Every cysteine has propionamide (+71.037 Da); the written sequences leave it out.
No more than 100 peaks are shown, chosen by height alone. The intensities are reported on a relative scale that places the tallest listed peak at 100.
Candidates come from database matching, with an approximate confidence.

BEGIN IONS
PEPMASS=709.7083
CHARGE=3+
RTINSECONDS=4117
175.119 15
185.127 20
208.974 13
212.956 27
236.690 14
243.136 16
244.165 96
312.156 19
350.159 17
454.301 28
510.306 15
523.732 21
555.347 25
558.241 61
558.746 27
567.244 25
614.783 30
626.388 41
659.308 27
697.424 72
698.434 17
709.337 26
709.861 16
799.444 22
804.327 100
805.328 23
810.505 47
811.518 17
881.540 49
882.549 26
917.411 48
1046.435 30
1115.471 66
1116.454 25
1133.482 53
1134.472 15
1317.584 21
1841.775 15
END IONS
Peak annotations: 244.165 (y2); 454.301 (y4); 555.347 (y5); 626.388 (y6); 697.424 (y7); 810.505 (y8); 881.540 (y9); 804.327 (b7); 917.411 (b8); 523.732 (b9 2+); 1133.482 (b10); 567.244 (b10 2+); 659.308 (b12 2+); 1115.471 (b10-H2O); 1116.454 (b10-NH3); 558.241 (b10-H2O 2+); 614.783 (b11-H2O 2+); 185.127 (int AI); 558.746 (b10-H2O 2+ iso1); 805.328 (b7 iso1); 882.549 (y9 iso1)
Leading candidate: RGTDECAIESIALAATPIPK (0.99)
PTMs: only the fixed ones | Calculated monoisotopic mass: 2126.1042 Da | Observed mass: 2126.103 Da

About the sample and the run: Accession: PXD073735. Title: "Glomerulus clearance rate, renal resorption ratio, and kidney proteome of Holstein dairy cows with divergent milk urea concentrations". Sample origin: Bos taurus. The sample: strain: German Holstein; material: kidney cortex and medulla; medium: total mixed ration, 15% crude protein. The proteins had been digested by trypsin. The peptides were measured on Q Exactive HF.